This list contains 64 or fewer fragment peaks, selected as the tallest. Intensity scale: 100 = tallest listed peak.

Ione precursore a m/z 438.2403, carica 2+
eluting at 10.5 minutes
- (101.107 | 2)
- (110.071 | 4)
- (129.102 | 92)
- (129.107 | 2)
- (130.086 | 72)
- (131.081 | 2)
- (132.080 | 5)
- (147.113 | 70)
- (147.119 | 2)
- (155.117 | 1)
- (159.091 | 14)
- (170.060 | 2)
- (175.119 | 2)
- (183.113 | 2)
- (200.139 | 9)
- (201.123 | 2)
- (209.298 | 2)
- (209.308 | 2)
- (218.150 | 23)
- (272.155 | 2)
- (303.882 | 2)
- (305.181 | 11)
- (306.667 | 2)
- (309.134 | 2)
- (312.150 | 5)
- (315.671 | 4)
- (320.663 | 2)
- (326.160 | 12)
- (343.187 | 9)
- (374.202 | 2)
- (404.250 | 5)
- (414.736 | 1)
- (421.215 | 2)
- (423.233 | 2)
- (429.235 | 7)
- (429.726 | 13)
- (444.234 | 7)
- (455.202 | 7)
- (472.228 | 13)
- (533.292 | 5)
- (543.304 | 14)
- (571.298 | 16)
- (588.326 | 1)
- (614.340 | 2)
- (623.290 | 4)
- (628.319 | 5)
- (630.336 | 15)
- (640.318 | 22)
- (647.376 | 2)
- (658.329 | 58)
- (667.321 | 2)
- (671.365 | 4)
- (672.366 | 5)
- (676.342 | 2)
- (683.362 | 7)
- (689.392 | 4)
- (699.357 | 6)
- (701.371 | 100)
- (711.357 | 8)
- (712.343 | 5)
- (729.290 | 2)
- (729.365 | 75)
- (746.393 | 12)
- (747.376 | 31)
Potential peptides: {"WREVSAK": "near certain, 99%"}
Mods: none | Formula: C39H62N12O11 | Error: -0.1 ppm | Neutral mass: 874.466 Da | Stretches of unproven order: none
Ions assigned:
101.11  immonium K
129.10  y1-H2O
130.09  y1-NH3
147.11  y1
159.09  immonium W
200.14  y2-H2O
201.12  y2-NH3
218.15  y2
305.18  y3
320.66  b5-H2O(2+)
326.16  b2-NH3
343.19  b2
404.25  y4
429.24  precursor-H2O(2+)
429.73  precursor-NH3(2+)
444.23  a3
455.20  b3-NH3
472.23  b3
533.29  y5
543.30  a4
571.30  b4
630.34  a5
640.32  b5-H2O
658.33  b5
672.37  y6-NH3
689.39  y6
701.37  a6
711.36  b6-H2O
712.34  b6-NH3
729.37  b6

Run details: organism=Homo sapiens. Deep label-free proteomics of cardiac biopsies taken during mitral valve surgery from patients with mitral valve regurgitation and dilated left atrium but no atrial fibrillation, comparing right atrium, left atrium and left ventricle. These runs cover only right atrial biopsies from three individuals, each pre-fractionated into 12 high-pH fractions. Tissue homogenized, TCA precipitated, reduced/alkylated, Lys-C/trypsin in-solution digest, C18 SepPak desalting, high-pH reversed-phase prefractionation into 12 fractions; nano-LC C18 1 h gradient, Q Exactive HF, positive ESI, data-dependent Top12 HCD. Sample details: material: right atrium biopsy; clinical group: mitral valve regurgitation; fraction: 11. Protease for the digest: trypsin. Precursors were fragmented using HCD.